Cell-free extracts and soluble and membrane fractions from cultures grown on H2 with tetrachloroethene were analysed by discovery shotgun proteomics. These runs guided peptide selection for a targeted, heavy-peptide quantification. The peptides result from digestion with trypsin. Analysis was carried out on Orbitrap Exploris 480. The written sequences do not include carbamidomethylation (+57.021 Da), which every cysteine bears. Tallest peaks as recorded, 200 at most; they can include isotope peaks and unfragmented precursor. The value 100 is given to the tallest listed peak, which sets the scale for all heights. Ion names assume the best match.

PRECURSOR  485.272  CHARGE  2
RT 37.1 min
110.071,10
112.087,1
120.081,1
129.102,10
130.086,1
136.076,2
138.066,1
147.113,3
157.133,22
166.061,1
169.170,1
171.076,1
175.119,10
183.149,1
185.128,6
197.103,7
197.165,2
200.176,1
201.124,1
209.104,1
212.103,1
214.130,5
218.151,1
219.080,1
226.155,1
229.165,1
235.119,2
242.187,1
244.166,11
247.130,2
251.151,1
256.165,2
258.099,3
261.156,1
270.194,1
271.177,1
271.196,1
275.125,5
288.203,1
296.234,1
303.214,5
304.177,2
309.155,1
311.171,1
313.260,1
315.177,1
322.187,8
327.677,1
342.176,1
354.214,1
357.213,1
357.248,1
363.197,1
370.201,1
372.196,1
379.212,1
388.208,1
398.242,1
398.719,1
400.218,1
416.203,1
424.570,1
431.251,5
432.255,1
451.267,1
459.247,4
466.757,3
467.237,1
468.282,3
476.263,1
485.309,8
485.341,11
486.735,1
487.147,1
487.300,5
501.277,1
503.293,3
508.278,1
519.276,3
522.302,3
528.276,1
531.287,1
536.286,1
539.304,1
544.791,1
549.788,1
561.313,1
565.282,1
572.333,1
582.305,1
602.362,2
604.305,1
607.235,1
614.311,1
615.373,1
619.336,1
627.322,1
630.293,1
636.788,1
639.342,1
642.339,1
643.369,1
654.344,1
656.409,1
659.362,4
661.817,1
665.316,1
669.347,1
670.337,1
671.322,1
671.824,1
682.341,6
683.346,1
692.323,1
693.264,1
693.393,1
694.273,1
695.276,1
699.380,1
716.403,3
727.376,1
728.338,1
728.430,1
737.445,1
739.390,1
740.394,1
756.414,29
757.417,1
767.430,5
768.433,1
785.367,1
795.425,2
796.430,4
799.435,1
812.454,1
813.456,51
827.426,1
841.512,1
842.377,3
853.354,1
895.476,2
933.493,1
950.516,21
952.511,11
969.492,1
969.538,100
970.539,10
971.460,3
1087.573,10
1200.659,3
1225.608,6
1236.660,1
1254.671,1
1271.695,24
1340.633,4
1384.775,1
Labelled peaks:
mz,ion
175.119,y1
288.203,y2
451.267,y3
522.302,y4
659.362,y5
756.414,y6
214.130,b2
519.276,b5
682.341,b6
795.425,b7
270.194,y2-H2O
271.177,y2-NH3
642.339,y5-NH3
739.390,y6-NH3
370.201,y6-NH3(2+)
197.103,b2-NH3
665.316,b6-NH3
654.344,a6
767.430,a7
476.263,precursor-H2O(2+)
969.538,precursor
110.071,imm(H)
112.087,imm(R-NH3)
136.076,imm(Y)
683.346,b6 13C
740.394,y6-NH3 13C
757.417,y6 13C
768.433,a7 13C
970.539,precursor 13C
Assignment: GRPHAYIR (confidence 50%); alternatively GRPHAYLR (confidence 50%)
I/L variants: identical fragment masses.
Precursor neutral mass: 968.529 Da